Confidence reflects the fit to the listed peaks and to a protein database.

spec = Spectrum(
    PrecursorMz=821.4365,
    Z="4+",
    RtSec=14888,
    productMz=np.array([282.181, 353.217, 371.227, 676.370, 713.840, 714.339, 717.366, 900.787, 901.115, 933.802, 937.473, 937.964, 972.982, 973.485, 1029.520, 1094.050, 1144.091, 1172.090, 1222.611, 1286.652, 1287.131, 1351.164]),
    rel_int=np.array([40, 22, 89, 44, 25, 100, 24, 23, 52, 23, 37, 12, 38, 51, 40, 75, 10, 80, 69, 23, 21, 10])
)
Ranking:
1. ISVAIVGAGATGVELAAELHHAAHELAAYGLDR (fairly confident)
PTMs: none | Formula: C145H232N42O45 | Cleavages seen: 10 of 32 | Source protein: NADH dehydrogenase (ndh, Q88Q70)
Assigned peaks: y12 (1286.652), y17²⁺ (937.473), y18²⁺ (972.982), y19²⁺ (1029.520), y20²⁺ (1094.050), y22²⁺ (1172.090), y23²⁺ (1222.611), y27³⁺ (900.787), y28³⁺ (933.802), b4 (371.227), b3-H2O (282.181), b4-H2O (353.217), y27³⁺ isotope (901.115), y18²⁺ isotope (973.485)

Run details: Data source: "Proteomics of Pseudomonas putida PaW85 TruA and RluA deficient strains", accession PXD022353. Taxon: Pseudomonas putida KT2440. Protein cleavage by trypsin. The spectra were recorded on LTQ Orbitrap XL.